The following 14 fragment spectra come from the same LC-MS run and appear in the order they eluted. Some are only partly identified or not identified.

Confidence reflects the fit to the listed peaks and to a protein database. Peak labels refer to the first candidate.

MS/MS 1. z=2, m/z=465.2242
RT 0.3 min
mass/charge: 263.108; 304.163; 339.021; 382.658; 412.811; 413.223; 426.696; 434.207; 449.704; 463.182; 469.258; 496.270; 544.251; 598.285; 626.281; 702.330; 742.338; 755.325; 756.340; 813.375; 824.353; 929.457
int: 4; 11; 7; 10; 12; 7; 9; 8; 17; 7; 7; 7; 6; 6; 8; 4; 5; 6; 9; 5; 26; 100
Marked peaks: no assignments
What it could be: none found

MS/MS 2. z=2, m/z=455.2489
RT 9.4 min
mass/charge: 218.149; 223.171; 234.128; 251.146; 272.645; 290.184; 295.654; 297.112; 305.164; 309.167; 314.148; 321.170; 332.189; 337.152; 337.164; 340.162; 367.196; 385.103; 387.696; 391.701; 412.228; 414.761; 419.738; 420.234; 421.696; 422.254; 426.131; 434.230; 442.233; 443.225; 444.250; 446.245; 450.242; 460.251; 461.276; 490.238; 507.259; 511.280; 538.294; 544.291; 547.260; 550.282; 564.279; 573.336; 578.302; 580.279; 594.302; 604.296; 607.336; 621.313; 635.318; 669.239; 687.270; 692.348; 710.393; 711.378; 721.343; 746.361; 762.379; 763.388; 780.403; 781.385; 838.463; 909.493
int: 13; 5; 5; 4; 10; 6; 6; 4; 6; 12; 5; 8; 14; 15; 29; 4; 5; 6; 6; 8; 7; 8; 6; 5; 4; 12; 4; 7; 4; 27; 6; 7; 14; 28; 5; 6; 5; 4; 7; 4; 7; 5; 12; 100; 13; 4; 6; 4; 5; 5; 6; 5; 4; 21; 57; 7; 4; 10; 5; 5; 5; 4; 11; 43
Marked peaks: no assignments
What it could be: not identified

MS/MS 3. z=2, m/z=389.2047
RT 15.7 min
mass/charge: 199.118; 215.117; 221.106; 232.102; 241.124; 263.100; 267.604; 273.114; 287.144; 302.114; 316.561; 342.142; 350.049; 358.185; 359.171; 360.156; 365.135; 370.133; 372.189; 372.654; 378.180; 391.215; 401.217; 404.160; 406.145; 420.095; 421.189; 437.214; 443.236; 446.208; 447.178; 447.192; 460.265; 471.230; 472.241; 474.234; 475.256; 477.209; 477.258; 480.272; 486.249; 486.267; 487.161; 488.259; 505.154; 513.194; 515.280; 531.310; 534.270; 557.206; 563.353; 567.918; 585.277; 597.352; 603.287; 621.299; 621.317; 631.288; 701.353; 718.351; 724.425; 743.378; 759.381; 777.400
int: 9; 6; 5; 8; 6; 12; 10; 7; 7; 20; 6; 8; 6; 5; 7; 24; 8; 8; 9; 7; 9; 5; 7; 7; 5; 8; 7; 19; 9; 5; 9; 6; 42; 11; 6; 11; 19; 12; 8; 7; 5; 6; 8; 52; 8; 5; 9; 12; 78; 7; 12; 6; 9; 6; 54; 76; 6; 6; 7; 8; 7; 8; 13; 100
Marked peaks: no assignments
What it could be: no confident match

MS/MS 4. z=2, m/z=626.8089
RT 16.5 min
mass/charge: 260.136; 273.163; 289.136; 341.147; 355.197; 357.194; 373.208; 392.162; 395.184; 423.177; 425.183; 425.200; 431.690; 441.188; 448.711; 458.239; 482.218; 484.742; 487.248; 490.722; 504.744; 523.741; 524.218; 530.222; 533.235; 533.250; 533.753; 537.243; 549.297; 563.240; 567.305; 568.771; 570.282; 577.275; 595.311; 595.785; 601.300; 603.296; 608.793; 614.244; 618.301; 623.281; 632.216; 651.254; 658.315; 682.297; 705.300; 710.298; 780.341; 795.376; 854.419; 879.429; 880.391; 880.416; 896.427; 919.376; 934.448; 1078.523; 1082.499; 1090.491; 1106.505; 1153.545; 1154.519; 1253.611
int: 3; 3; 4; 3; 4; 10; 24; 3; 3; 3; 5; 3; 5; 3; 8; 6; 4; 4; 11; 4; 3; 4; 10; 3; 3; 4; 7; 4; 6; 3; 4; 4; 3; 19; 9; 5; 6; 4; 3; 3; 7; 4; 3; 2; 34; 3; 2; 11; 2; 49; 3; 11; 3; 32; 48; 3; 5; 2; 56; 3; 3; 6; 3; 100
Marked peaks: no assignments
What it could be: not identified

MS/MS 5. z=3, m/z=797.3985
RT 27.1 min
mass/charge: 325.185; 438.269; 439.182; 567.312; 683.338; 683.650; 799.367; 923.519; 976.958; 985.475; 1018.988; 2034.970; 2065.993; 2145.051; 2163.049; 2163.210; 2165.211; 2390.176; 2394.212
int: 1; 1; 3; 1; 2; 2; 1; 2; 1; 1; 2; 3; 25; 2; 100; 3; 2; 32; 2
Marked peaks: no assignments
What it could be: unidentified

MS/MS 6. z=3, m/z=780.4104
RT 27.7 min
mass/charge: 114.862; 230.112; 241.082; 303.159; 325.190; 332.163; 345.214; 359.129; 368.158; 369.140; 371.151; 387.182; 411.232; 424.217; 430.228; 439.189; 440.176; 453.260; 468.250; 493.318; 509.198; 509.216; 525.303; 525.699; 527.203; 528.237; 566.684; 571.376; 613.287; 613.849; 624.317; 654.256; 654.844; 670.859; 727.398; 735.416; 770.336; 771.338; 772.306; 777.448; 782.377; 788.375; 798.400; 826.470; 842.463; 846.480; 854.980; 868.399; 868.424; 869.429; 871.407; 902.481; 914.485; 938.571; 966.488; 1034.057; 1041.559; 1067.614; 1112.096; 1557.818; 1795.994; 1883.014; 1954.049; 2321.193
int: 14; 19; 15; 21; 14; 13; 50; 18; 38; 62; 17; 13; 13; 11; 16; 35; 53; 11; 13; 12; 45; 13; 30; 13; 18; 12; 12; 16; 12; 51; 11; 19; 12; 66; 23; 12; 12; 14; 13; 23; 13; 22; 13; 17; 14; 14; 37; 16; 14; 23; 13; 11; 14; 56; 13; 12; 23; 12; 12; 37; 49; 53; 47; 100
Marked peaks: no assignments
What it could be: unidentified

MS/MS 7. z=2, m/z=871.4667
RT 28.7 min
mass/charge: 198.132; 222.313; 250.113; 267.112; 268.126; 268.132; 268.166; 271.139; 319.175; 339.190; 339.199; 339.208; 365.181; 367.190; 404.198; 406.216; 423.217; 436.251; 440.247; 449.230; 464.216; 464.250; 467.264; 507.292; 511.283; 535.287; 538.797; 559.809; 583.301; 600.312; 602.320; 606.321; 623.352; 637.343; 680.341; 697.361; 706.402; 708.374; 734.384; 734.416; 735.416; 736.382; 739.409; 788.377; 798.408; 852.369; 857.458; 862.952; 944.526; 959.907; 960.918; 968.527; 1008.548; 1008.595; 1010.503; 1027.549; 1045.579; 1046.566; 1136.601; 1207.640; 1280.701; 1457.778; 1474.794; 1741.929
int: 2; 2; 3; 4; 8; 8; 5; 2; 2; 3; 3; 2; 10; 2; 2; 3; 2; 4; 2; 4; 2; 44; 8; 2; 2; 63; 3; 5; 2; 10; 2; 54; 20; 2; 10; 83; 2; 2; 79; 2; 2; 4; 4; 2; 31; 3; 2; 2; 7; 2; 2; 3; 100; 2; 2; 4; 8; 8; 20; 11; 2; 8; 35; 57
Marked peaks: no assignments
What it could be: no peptide assigned

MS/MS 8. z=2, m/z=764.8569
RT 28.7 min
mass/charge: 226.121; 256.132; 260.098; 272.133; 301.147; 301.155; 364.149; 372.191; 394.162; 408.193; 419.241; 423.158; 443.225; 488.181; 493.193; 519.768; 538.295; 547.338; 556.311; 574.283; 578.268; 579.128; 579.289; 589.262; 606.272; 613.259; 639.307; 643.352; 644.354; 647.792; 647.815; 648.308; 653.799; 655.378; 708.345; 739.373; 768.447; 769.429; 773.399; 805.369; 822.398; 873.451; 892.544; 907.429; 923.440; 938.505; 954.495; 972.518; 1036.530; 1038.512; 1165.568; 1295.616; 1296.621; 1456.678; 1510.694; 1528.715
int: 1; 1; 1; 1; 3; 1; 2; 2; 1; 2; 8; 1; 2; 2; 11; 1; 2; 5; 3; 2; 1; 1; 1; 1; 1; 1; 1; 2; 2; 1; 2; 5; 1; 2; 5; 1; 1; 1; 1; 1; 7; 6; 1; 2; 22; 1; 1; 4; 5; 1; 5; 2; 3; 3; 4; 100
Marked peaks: no assignments
What it could be: unknown
Seems to contain ions of: AATQALVETAATGPAR/2 at m/z 764.41, with b5 443.225, b6 556.311, y7 643.352, b7 655.378, y10 972.518

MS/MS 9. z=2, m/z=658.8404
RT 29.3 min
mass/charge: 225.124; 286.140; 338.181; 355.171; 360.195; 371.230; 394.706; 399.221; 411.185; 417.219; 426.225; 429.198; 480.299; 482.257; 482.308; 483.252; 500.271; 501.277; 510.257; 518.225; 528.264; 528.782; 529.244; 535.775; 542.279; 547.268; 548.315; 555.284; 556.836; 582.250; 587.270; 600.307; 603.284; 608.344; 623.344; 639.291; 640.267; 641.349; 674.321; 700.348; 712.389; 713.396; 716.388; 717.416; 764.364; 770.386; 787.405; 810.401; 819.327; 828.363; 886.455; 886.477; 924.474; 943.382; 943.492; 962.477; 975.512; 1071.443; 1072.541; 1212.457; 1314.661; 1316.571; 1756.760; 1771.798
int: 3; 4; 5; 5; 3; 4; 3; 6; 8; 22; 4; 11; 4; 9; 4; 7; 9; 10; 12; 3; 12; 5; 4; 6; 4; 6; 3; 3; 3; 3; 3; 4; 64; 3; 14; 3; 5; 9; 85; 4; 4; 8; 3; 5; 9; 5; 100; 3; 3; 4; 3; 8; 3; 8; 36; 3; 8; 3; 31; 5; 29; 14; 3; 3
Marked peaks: no assignments
What it could be: no confident match
Seems to contain ions of: ELEGVLAGEGQGR/2 at m/z 657.84, with y4 417.219, b4 429.198, b5 528.264, y6 603.284, b6 641.349, y7 674.321, b7 712.389, y8 787.405, y9 886.477, y10 943.492, y11 1072.541

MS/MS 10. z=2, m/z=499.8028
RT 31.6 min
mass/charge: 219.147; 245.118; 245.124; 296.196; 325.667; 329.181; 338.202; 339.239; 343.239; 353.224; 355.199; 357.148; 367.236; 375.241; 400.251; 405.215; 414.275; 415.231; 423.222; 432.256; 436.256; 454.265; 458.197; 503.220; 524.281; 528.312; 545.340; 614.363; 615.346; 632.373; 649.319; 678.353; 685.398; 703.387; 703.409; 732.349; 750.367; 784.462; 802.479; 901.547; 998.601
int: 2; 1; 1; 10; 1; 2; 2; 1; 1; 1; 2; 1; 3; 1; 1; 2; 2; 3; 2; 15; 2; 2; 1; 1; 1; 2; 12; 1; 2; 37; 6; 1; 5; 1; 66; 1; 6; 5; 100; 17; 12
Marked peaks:
- 375.241: y3
- 432.256: y4
- 245.124: y2-NH3
- 415.231: y4-NH3
- 998.601: parent
What it could be:
* EPLKVGLSR (0.45)

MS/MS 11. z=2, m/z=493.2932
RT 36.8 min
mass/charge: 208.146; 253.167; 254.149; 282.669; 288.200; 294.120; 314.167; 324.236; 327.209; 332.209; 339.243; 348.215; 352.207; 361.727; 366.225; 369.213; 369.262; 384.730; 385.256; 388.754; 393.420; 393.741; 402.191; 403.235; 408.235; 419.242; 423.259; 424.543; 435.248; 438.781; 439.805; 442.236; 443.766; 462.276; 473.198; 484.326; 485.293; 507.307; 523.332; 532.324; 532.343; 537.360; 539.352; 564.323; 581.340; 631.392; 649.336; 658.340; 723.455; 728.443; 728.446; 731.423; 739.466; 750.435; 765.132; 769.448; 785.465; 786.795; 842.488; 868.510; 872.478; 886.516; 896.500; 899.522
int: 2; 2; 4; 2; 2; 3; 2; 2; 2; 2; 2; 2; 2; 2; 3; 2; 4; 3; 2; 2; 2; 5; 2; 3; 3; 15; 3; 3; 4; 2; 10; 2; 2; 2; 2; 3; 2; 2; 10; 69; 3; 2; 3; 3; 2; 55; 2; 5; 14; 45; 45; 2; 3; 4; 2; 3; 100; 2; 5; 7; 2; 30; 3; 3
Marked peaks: no assignments
What it could be: not identified

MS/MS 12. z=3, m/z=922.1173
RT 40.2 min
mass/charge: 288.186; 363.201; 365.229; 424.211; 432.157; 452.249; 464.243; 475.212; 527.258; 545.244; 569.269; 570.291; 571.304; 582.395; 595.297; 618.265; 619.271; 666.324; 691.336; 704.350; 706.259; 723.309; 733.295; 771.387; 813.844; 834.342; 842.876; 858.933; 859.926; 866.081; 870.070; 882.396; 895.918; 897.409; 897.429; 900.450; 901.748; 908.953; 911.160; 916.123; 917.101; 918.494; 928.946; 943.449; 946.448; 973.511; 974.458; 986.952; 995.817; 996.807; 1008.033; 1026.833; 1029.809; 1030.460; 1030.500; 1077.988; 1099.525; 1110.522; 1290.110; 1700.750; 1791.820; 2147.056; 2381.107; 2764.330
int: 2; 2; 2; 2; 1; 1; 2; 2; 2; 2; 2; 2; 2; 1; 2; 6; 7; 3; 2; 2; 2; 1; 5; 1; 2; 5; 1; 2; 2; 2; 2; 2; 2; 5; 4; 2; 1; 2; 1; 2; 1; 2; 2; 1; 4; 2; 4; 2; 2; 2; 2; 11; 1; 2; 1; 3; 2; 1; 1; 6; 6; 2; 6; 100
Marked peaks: no assignments
What it could be: no reliable match
Seems to contain ions of: APTLGETFRPPTQTFATITDPC[+57.0215]DAR/3 at m/z 921.79, with y5 618.265, y6 733.295, y7 834.342, b9 973.511, y21 2381.107

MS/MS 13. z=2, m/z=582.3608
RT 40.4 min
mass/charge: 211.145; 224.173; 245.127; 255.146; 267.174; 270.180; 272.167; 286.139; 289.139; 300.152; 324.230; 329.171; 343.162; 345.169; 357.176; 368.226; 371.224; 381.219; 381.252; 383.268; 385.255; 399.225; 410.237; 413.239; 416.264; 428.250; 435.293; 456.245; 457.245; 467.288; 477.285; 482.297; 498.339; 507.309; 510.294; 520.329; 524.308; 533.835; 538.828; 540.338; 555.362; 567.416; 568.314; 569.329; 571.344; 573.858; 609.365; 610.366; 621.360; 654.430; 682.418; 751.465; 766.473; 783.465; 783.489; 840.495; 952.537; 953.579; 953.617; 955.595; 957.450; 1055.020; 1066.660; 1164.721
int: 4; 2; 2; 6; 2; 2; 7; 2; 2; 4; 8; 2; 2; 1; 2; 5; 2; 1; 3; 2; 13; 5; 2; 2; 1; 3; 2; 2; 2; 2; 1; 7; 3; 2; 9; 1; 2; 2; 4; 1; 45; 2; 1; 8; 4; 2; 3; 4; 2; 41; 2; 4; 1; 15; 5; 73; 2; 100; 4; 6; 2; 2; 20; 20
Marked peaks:
- 272.167: y2
- 385.255: y3
- 498.339: y4
- 555.362: y5
- 654.430: y6
- 783.465: y7
- 840.495: y8
- 953.579: y9
- 477.285: y9 2+
- 1066.660: y10
- 533.835: y10 2+
- 211.145: b2
- 324.230: b3
- 381.252: b4
- 510.294: b5
- 609.365: b6
- 255.146: y2-NH3
- 368.226: y3-NH3
- 482.297: a5
- 573.858: parent-NH3 2+
- 270.180: internal-VGI
- 286.139: internal-GEV
- 343.162: internal-GEVG
- 383.268: internal-VGIL
- 399.225: internal-LGEV
- 413.239: internal-ILGE
What it could be:
* PILGEVGILPR (0.90)
Theoretical neutral mass: 1162.7074 Da
Intensity explained: 77%
Cleavages seen: 9 of 10

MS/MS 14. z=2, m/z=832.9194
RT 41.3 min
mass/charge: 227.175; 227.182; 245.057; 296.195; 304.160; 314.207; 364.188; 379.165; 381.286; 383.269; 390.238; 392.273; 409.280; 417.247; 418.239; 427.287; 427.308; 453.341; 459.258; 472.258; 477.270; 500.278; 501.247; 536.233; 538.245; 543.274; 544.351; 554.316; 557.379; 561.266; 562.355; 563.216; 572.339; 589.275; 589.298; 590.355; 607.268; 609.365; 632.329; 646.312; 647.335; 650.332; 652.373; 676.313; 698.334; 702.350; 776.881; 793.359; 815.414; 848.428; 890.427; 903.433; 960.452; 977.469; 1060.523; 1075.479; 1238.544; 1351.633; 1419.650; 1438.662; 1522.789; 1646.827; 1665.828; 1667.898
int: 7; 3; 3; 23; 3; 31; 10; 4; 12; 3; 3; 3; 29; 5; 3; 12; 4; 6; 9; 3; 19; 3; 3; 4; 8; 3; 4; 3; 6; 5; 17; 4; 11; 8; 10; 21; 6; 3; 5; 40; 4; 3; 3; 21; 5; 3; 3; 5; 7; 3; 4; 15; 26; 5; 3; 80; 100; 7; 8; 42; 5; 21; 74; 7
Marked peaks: no assignments
What it could be: no peptide assigned
Seems to contain ions of: LLSLYNGAWGGDIER/2 at m/z 832.42, with b2 227.175, y2 304.160, b3 314.207, y3 417.247, y5 589.298, b5 590.355, y6 646.312, y8 903.433, y9 960.452

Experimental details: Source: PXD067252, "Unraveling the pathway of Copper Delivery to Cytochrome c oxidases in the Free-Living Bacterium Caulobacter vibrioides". Source organism: Caulobacter vibrioides NA1000. The sample: strain: NA1000; material: whole cells. The enzyme used for digestion was trypsin. These spectra were measured on timsTOF Pro.